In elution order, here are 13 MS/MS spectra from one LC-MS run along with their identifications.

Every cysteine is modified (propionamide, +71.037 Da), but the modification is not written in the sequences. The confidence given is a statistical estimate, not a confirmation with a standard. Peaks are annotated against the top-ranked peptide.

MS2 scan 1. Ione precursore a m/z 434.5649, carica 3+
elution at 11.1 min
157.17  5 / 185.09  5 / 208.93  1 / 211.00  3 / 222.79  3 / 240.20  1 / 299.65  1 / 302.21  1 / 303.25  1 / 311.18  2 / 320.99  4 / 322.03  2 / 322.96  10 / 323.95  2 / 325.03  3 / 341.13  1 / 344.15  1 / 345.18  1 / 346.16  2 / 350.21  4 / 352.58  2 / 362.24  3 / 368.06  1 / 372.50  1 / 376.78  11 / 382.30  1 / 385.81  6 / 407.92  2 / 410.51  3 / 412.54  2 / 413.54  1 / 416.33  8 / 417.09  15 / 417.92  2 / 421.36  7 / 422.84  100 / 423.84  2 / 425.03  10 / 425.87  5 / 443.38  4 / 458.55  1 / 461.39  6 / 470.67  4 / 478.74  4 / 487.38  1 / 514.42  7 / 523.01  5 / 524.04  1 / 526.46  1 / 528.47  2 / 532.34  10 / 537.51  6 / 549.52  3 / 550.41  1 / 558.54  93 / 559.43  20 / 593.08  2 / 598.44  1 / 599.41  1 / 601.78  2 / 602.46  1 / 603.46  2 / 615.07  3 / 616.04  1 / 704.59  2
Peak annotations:
mz,ion
362.24,y3
461.39,y4
532.34,y5
603.46,y6
704.59,y7
417.09,y8 2+
385.81,b8 2+
421.36,b9 2+
376.78,b8-H2O 2+
Interpretation: QQAAAQTAAVSQK
Assignment confidence: probable
Modifications: none | Calculated monoisotopic mass: 1300.6735 Da | Explained intensity: 15%

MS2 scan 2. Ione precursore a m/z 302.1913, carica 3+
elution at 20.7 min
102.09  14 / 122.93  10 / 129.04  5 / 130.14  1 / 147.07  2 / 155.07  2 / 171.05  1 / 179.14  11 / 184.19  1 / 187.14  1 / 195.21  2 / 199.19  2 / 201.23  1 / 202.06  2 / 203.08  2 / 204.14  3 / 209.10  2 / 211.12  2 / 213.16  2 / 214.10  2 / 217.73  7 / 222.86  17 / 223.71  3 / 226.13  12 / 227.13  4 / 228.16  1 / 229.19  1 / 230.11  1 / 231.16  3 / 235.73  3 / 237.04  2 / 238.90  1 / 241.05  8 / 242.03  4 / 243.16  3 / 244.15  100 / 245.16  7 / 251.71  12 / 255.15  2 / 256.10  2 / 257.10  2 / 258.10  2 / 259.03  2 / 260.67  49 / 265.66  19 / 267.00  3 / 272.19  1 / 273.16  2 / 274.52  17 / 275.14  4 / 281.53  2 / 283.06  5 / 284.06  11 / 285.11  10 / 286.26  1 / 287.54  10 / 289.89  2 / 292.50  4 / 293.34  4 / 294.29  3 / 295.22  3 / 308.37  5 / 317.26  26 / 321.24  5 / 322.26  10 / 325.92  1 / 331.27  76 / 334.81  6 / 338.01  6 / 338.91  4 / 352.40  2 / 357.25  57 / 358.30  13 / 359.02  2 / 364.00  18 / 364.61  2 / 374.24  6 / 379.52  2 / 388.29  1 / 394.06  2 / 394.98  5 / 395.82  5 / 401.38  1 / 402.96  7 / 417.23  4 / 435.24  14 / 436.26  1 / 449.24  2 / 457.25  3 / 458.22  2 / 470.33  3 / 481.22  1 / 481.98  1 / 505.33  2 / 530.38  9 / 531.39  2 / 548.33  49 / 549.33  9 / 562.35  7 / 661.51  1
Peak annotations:
mz,ion
147.07,y1
244.15,y2
122.93,y2 2+
357.25,y3
179.14,y3 2+
470.33,y4
237.04,b2
435.24,b4
548.33,b5
274.52,b5 2+
331.27,b6 2+
226.13,y2-H2O
530.38,b5-H2O
265.66,b5-H2O 2+
322.26,b6-H2O 2+
358.30,y3 iso1
436.26,b4 iso1
531.39,b5-H2O iso1
549.33,b5 iso1
Interpretation: VHPTLLPK
Assignment confidence: secure
Modifications: none | Calculated monoisotopic mass: 903.5542 Da | Explained intensity: 52%

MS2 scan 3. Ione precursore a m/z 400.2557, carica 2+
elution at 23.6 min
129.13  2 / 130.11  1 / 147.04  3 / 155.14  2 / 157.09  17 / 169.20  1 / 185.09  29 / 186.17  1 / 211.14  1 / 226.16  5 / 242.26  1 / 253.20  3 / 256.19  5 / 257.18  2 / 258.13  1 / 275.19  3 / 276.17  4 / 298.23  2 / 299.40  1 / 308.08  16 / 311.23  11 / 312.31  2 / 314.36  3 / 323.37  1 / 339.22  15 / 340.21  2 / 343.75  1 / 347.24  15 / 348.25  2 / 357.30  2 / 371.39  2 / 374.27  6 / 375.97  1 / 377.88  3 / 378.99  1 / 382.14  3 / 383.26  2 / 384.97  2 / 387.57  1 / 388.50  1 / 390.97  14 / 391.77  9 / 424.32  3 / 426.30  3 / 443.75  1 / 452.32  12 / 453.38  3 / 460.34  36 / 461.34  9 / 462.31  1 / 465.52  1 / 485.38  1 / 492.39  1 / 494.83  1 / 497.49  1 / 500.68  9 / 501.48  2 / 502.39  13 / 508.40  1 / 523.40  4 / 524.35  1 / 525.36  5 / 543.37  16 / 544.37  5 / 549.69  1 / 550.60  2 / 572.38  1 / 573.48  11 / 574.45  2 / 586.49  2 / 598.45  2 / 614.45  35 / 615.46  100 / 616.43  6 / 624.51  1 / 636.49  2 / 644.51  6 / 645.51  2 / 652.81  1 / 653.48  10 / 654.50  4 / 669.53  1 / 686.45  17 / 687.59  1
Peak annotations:
mz,ion
147.04,y1
275.19,y2
374.27,y3
502.39,y4
615.46,y5
686.45,y6
185.09,b2
298.23,b3
426.30,b4
525.36,b5
653.48,b6
598.45,y5-NH3
157.09,a2
616.43,y5 iso1
654.50,b6 iso1
687.59,y6 iso1
Interpretation: LALQVQK
Assignment confidence: secure
Modifications: none | Calculated monoisotopic mass: 798.4963 Da | Explained intensity: 41%

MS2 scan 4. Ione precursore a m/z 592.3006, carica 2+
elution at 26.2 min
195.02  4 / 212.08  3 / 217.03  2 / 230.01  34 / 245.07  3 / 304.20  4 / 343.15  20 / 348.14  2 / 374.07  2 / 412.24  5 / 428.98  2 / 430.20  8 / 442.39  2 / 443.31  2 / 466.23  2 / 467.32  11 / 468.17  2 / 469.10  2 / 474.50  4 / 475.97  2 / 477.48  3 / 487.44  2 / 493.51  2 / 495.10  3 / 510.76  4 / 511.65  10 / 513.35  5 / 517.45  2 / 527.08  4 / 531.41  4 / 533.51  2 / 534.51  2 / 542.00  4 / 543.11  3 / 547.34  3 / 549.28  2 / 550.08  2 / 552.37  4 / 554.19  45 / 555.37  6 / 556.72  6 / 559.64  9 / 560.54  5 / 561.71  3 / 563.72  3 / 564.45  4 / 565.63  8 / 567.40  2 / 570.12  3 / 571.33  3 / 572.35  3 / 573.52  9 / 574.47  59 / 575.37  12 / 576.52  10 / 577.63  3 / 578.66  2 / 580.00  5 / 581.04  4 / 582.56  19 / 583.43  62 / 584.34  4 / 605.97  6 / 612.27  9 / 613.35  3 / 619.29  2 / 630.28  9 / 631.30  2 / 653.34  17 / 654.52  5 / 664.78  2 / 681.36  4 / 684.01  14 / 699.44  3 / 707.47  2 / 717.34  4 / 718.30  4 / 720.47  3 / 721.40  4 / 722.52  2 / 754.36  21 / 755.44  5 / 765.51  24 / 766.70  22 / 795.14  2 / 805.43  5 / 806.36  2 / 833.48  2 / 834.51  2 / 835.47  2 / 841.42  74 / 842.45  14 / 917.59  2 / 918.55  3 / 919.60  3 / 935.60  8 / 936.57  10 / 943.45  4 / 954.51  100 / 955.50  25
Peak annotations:
mz,ion
304.20,y2
467.32,y3
554.19,y4
653.34,y5
754.36,y6
841.42,y7
954.51,y8
230.01,b2
343.15,b3
430.20,b4
630.28,b6
717.34,b7
212.08,b2-H2O
412.24,b4-H2O
513.35,b5-H2O
612.27,b6-H2O
699.44,b7-H2O
583.43,precursor-H2O 2+
468.17,y3 iso1
555.37,y4 iso1
631.30,b6 iso1
654.52,y5 iso1
755.44,y6 iso1
842.45,y7 iso1
955.50,y8 iso1
Interpretation: TQLSTVSYER
Assignment confidence: secure
Modifications: none | Calculated monoisotopic mass: 1182.5881 Da | Explained intensity: 55%

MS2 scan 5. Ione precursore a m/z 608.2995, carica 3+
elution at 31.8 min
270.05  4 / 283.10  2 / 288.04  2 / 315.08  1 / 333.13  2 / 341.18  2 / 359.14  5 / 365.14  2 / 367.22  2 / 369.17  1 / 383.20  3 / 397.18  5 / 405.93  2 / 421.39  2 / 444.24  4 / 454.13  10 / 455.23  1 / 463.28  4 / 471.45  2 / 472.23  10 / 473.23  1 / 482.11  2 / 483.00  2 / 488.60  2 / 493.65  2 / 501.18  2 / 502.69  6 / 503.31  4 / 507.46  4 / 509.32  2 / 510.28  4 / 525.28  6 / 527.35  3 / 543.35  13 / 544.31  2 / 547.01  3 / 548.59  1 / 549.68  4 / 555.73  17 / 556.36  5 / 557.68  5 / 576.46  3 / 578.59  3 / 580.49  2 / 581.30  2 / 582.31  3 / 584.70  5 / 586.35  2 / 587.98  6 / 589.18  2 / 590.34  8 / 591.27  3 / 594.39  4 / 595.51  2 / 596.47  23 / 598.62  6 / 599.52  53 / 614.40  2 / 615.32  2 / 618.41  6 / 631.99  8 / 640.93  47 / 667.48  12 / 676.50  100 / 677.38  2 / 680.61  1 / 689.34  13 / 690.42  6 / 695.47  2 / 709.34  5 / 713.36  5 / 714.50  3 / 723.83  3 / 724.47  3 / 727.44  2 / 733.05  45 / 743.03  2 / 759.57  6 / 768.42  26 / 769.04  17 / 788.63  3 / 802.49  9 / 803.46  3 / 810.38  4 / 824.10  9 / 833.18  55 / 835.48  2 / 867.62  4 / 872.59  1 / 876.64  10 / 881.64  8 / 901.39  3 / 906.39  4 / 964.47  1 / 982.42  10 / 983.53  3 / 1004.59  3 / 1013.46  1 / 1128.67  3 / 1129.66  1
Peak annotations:
mz,ion
594.39,y6
709.34,y7
810.38,y8
982.42,y10
640.93,y13 2+
676.50,y14 2+
733.05,y15 2+
768.42,y16 2+
833.18,y17 2+
876.64,y18 2+
288.04,b3
472.23,b5
543.35,b6
713.36,b8
667.48,y14-H2O 2+
824.10,y17-H2O 2+
341.18,b4-H2O
525.28,b6-H2O
454.13,b5-H2O or y9-H2O 2+
555.73,y11 2+ or y17 3+
596.47,y12-H2O 2+ or b7-H2O
473.23,b5 iso1
544.31,b6 iso1
714.50,b8 iso1
983.53,y10 iso1
Interpretation: ASEALAAVKGDTDMSGATK
Assignment confidence: secure
Modifications: none | Calculated monoisotopic mass: 1821.8778 Da | Explained intensity: 58%

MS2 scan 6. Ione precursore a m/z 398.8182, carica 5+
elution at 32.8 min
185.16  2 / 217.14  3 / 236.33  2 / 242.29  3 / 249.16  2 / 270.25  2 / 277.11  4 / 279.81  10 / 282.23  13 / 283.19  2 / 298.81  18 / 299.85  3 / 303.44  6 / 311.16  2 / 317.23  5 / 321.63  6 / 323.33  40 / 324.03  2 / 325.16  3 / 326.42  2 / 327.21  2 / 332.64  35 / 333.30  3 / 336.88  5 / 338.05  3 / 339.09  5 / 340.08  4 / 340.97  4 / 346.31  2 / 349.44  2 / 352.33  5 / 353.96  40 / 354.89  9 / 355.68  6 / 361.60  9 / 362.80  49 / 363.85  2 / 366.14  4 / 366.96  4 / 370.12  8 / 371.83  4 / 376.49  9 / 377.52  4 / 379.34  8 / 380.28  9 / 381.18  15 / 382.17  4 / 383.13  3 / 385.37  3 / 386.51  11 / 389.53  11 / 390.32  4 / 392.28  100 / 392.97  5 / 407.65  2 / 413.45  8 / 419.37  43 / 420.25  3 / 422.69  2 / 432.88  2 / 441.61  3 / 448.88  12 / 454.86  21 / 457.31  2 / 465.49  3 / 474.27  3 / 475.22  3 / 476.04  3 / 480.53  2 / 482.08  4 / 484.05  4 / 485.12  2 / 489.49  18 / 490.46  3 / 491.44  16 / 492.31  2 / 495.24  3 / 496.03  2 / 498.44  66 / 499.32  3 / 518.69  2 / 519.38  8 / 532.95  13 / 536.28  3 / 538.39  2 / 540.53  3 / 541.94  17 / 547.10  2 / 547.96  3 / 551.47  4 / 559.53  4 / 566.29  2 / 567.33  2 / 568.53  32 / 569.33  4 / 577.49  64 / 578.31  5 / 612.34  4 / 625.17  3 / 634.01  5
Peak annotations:
mz,ion
298.81,y5 2+
362.80,y6 2+
419.37,y7 2+
541.94,b10 2+
577.49,b11 2+
532.95,b10-H2O 2+
332.64,y9 3+ or b9 3+
448.88,b8 2+ or y13-H2O 3+
454.86,y8 2+ or y13 3+
489.49,b9-H2O 2+ or y9-H2O 2+
498.44,y9 2+ or b9 2+
568.53,b16 3+ or b11-H2O 2+
Interpretation: FDHTKPLGVSALQGHNIR
Assignment confidence: probable
Modifications: none | Calculated monoisotopic mass: 1989.0544 Da | Explained intensity: 41%

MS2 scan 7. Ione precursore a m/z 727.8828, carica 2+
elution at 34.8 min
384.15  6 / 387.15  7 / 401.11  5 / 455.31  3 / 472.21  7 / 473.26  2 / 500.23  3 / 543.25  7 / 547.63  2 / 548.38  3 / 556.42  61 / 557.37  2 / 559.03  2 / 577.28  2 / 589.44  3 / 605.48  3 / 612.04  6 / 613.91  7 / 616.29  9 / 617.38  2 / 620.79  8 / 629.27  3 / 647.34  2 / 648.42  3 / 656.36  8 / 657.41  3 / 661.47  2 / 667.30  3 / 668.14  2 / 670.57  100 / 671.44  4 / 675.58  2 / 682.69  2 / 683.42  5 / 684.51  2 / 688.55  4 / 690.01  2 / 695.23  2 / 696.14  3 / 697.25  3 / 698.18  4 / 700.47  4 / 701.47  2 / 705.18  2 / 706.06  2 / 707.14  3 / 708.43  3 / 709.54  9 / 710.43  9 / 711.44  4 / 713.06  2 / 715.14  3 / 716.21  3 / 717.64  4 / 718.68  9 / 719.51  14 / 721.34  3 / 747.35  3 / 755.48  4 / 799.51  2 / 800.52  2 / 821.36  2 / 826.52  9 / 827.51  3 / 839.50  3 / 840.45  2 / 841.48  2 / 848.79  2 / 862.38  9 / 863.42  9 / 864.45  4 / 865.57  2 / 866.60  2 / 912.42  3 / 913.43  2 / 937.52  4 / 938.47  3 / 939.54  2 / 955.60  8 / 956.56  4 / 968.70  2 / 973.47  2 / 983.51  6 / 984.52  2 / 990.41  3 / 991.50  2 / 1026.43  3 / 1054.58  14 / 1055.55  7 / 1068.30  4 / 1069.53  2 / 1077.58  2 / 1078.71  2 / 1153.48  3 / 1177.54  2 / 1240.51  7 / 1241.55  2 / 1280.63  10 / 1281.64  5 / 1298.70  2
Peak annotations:
mz,ion
401.11,y3
543.25,y5
656.36,y6
755.48,y7
826.52,y8
955.60,y9
556.42,y10 2+
670.57,y12 2+
500.23,b4
629.27,b5
799.51,b7
912.42,b8
983.51,b9
1054.58,b10
1280.63,b12
384.15,y3-NH3
455.31,y4-NH3
937.52,y9-H2O
718.68,precursor-H2O 2+
657.41,y6 iso1
827.51,y8 iso1
913.43,b8 iso1
956.56,y9 iso1
984.52,b9 iso1
1055.55,b10 iso1
1281.64,b12 iso1
Interpretation: DIDREAVLAAPER
Assignment confidence: secure
Modifications: none | Calculated monoisotopic mass: 1453.7525 Da | Explained intensity: 53%

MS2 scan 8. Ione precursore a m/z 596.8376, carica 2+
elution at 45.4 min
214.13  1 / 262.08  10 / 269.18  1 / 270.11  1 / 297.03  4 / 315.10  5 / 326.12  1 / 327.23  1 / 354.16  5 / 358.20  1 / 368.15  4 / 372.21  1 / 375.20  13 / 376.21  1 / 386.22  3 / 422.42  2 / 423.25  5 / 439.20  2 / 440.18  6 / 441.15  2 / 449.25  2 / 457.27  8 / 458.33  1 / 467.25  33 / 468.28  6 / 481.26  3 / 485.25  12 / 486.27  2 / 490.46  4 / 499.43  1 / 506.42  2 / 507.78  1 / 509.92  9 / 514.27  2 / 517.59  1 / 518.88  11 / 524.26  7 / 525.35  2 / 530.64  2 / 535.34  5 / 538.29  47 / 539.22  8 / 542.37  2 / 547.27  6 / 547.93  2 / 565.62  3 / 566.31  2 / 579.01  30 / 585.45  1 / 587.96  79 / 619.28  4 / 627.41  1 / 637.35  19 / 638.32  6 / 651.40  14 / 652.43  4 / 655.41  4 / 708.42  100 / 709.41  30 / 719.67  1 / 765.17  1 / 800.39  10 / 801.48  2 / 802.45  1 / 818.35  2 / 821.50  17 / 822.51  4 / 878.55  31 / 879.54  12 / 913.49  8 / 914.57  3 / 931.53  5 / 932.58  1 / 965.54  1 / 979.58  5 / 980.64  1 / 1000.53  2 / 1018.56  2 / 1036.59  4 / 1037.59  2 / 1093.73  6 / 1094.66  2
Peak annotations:
mz,ion
262.08,y2
375.20,y3
538.29,y4
651.40,y5
708.42,y6
821.50,y7
878.55,y8
979.58,y9
490.46,y9 2+
1036.59,y10
518.88,y10 2+
1093.73,y11
547.27,y11 2+
315.10,b4
485.25,b6
655.41,b8
818.35,b9
931.53,b10
509.92,y10-H2O 2+
354.16,b5-H2O
467.25,b6-H2O
524.26,b7-H2O
637.35,b8-H2O
800.39,b9-H2O
913.49,b10-H2O
457.27,a6
587.96,precursor-H2O 2+
376.21,y3 iso1
468.28,b6-H2O iso1
486.27,b6 iso1
525.35,b7-H2O iso1
539.22,y4 iso1
638.32,b8-H2O iso1
652.43,y5 iso1
709.41,y6 iso1
801.48,b9-H2O iso1
822.51,y7 iso1
879.54,y8 iso1
914.57,b10-H2O iso1
932.58,b10 iso1
980.64,y9 iso1
1037.59,y10 iso1
1094.66,y11 iso1
Interpretation: VGGTGLGLYISR
Assignment confidence: secure
Modifications: none | Calculated monoisotopic mass: 1191.6612 Da | Explained intensity: 84%

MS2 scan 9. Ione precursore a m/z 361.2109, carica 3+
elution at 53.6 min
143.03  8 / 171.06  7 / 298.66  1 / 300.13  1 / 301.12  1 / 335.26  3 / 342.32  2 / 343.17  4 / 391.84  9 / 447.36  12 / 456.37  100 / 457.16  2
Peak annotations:
mz,ion
335.26,y5 2+
391.84,y6 2+
456.37,y7 2+
171.06,b2
447.36,y7-H2O 2+
143.03,a2
Interpretation: GLEILHMIR
Assignment confidence: probable
Modifications: none | Calculated monoisotopic mass: 1080.6114 Da | Explained intensity: 93%

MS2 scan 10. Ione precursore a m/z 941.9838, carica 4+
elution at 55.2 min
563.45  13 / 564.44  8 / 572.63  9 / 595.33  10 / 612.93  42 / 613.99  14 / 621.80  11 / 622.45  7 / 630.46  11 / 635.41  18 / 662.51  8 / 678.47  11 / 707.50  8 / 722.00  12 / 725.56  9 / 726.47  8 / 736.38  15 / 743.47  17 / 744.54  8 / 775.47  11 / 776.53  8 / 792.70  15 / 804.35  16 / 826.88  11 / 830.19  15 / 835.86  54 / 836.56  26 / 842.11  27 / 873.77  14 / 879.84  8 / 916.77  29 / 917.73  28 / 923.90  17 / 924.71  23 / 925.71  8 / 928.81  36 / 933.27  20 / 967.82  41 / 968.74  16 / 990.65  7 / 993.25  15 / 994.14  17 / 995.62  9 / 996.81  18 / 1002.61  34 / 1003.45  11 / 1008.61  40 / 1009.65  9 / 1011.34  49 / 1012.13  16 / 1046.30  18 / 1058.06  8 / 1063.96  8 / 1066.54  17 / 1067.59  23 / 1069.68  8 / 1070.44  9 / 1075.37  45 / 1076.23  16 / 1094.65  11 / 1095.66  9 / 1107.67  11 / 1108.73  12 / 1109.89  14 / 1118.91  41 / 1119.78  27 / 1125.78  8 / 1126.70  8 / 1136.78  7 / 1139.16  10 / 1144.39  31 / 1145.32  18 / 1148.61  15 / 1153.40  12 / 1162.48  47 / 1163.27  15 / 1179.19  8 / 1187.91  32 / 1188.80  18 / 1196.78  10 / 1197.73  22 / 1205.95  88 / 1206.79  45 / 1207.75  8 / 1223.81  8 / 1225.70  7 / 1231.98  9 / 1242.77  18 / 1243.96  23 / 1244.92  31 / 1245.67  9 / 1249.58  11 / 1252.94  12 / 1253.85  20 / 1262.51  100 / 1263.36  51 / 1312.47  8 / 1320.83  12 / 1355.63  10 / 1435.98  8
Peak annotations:
mz,ion
967.82,y18 2+
1011.34,y19 2+
1118.91,y21 2+
1162.48,y22 2+
1205.95,y23 2+
1262.51,y24 2+
1008.61,y29 3+
743.47,b7
1242.77,b12
1355.63,b13
1125.78,b22 2+
1225.70,b12-NH3
1223.81,b24-H2O 2+
1075.37,y20 2+ or b21 2+
744.54,b7 iso1
Interpretation: ITTNEAIGQNTVISSSQSTSETTLEAERVETGVALK
Assignment confidence: probable
Modifications: none | Calculated monoisotopic mass: 3763.8963 Da | Explained intensity: 28%

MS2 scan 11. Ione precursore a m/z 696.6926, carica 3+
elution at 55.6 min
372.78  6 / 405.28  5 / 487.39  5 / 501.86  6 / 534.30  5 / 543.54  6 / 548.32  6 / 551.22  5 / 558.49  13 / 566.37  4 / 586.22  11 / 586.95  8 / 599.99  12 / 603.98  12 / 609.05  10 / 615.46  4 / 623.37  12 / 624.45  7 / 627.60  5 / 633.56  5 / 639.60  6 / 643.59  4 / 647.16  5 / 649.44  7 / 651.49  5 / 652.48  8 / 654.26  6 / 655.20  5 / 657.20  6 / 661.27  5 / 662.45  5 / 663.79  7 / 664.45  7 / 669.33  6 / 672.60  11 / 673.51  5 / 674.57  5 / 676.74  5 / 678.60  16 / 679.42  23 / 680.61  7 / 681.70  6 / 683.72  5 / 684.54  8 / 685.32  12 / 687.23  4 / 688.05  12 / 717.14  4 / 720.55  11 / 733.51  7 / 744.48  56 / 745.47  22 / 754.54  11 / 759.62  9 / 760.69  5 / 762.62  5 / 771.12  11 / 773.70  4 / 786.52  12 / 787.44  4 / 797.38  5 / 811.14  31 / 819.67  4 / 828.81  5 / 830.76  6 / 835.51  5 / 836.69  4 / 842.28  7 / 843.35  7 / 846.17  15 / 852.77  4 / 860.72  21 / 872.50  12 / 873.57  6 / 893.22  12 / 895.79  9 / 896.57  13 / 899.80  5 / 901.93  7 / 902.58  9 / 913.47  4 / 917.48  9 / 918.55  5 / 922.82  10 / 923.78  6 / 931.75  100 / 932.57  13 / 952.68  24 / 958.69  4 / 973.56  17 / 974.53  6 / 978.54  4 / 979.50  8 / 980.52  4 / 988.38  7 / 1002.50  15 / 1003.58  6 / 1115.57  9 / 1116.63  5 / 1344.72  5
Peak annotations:
mz,ion
405.28,y3
534.30,y4
744.48,y6
872.50,y7
973.56,y8
720.55,y13 2+
771.12,y14 2+
958.69,y17 2+
548.32,b5
649.44,b6
1002.50,b10
1115.57,b11
558.49,b11 2+
609.05,b12 2+
1344.72,b13
913.47,b9-H2O
599.99,b12-H2O 2+
893.22,b17 2+ or y16-H2O 2+
745.47,y6 iso1
873.57,y7 iso1
974.53,y8 iso1
1003.58,b10 iso1
1116.63,b11 iso1
Interpretation: TAIFDTPQGAITQPLETER
Assignment confidence: secure
Modifications: none | Calculated monoisotopic mass: 2087.0535 Da | Explained intensity: 27%

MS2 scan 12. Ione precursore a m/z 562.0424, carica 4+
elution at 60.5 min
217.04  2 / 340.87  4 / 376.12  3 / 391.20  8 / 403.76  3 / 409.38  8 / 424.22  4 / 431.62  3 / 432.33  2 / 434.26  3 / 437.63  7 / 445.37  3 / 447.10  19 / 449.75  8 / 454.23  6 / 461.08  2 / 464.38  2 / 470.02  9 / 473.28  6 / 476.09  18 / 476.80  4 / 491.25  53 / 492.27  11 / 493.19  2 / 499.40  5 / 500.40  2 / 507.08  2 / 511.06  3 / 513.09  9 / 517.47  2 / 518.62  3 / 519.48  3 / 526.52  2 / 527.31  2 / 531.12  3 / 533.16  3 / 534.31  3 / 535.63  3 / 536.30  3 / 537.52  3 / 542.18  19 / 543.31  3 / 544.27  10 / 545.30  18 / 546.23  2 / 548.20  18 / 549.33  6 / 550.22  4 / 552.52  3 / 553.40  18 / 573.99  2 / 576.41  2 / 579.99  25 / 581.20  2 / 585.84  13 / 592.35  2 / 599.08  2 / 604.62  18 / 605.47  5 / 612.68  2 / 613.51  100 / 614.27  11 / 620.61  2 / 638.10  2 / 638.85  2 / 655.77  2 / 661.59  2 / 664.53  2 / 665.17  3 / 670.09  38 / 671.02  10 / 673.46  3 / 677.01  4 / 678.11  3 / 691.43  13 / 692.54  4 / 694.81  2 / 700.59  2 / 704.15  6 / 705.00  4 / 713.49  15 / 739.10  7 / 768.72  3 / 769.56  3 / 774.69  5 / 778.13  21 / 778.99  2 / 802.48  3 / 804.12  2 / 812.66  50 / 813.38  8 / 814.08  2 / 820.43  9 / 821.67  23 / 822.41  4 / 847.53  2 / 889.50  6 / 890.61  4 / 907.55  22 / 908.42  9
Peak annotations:
mz,ion
434.26,y4
491.25,y5
691.43,y7
820.43,y8
907.55,y9
613.51,b11 2+
670.09,b12 2+
447.10,b12 3+
713.49,b13 2+
476.09,b13 3+
778.13,b14 2+
821.67,b15 2+
585.84,b16 3+
812.66,b15-H2O 2+
553.40,a5
548.20,b15 3+ or b10-NH3 2+
604.62,b11-H2O 2+ or y6
492.27,y5 iso1
692.54,y7 iso1
908.42,y9 iso1
Interpretation: TKHDVVAFVNNLSESLGTDAK
Assignment confidence: secure
Modifications: none | Calculated monoisotopic mass: 2244.1386 Da | Explained intensity: 57%

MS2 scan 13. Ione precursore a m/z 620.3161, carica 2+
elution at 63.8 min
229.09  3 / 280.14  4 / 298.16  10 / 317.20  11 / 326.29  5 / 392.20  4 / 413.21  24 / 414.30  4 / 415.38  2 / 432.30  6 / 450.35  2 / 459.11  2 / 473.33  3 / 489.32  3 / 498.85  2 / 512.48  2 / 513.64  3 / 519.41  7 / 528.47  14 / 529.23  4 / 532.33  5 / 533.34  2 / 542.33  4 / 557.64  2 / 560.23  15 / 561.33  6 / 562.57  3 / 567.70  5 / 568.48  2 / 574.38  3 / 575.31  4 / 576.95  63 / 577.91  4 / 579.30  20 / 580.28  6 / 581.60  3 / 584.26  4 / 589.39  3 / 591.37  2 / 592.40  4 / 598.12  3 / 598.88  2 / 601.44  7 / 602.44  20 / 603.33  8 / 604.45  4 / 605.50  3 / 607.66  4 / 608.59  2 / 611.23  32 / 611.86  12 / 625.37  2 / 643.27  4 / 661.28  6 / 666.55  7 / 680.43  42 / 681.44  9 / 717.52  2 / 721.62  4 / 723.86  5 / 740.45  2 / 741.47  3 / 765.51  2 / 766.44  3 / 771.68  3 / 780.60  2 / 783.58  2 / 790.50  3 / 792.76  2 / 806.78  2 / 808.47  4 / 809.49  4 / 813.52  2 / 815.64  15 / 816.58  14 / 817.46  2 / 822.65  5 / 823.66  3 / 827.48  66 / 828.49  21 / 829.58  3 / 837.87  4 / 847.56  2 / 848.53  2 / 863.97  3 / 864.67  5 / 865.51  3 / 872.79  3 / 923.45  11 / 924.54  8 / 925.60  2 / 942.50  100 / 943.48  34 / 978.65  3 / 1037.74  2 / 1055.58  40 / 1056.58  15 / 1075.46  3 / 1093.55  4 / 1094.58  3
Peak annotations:
mz,ion
317.20,y3
432.30,y4
579.30,y5
680.43,y6
827.48,y7
942.50,y8
1055.58,y9
528.47,y9 2+
576.95,y10 2+
298.16,b3
413.21,b4
560.23,b5
661.28,b6
808.47,b7
923.45,b8
1093.55,b10
809.49,y7-H2O
280.14,b3-H2O
542.33,b5-H2O
611.23,precursor-H2O 2+
580.28,y5 iso1
681.44,y6 iso1
828.49,y7 iso1
943.48,y8 iso1
1056.58,y9 iso1
1094.58,b10 iso1
Interpretation: SPIDFTFDGLK
Assignment confidence: secure
Modifications: none | Calculated monoisotopic mass: 1238.6183 Da | Explained intensity: 66%

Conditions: The sample: run type: fraction series; organism: Methanosaeta and Candidatus Velamenicoccus archaeovorus (enrichment culture); material: cells; medium: methanogenic medium with limonene as carbon source; extract: 10 000 S pellet (10kS cells); fraction: gel slice 02. The digesting enzyme was trypsin. Spectra were recorded on LTQ Orbitrap Velos using CID fragmentation. Fragment masses are of low resolution, good to about 0.5 m/z.